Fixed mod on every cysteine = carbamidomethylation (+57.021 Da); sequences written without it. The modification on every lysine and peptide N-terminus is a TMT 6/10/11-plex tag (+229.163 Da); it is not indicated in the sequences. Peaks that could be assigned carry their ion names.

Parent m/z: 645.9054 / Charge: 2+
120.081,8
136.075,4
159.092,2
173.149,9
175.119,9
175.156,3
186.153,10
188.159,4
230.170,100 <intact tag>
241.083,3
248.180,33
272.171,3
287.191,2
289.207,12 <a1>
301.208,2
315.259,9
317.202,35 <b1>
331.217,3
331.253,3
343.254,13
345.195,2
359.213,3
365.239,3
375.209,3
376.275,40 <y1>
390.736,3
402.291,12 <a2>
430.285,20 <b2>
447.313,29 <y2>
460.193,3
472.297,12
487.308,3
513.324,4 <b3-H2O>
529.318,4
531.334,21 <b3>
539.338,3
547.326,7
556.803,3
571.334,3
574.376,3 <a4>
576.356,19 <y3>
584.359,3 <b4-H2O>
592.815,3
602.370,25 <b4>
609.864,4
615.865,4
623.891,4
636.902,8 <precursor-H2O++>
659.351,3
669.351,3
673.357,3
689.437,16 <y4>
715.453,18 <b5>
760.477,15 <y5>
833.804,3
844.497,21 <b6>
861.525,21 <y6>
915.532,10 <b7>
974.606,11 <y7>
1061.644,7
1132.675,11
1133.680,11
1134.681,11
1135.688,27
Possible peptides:
  SITALEAK [confident]
Modified residues: only the fixed ones | Elemental formula: C52[13C]8H105N11[15N]2O17 | Calculated monoisotopic mass: 1289.7960 Da | Backbone bonds with an ion: 7 of 7 | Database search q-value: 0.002 | Source protein: Myosin-9 (MYH9, P35579) | Location: 1808-1815 | Protein's organism: Homo sapiens | Observed mass: 1289.796 Da | Peptide ends: one end was not made by the enzyme | Stretches of unproven order: none

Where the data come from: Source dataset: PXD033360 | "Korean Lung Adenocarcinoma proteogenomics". Origin (species): Homo sapiens. The sample: material: lung tissue; clinical group: never-smoker lung adenocarcinoma without EGFR or ALK alteration; extract: tryptic peptides, high-pH reversed-phase fraction, global proteome; fraction: 5. Digested with trypsin. The peptide ions were fragmented by HCD; the mass spectrometer was Q Exactive.